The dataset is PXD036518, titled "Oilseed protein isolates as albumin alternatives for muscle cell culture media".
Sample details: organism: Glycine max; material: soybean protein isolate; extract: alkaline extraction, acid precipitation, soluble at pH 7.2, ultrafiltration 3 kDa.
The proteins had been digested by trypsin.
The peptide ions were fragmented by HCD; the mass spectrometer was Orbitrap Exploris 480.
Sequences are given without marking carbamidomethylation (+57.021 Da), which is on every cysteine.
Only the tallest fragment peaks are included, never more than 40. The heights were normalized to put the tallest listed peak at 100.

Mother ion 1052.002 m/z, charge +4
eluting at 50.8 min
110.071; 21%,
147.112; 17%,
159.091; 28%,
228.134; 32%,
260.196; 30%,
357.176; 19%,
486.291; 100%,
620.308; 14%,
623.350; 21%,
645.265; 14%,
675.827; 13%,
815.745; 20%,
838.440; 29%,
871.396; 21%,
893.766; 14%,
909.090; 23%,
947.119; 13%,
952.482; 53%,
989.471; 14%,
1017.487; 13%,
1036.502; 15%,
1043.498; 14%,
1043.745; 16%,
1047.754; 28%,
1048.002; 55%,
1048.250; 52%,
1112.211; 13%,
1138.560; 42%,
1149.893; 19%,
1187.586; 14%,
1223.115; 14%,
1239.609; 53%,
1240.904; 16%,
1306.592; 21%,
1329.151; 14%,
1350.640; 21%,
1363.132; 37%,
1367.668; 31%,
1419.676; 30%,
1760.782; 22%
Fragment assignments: y(1) 147.112, y(2) 260.196, y(4) 486.291, y(5) 623.350, y(7) 838.440, y(8) 952.482, y(9) 1138.560, y(10) 1239.609, y(10)++ 620.308, y(11) 1367.668, y(21)++ 1223.115, y(21)+++ 815.745, y(23)++ 1329.151, y(30)+++ 1149.893, y(31)+++ 1187.586, b(2) 228.134, b(3) 357.176, b(5) 645.265, b(15) 1760.782, b(23)++ 1306.592, b(23)+++ 871.396, b(24)++ 1363.132, b(24)+++ 909.090, b(25)++ 1419.676, b(26)+++ 989.471, y(11)-NH3 1350.640, y(11)-NH3++ 675.827, prec-NH3++++ 1047.754, Imm-H 110.071, Imm-W 159.091, prec-NH3++++ 13C 1048.002, prec-NH3++++ 13C2 1048.250
Best match: LNECQLNNLNALEPDHRVESEGGLIQTWNSQHPELK plus a sodium ion in place of a proton (+21.982 Da), site not determined
ID confidence: toss-up, 40%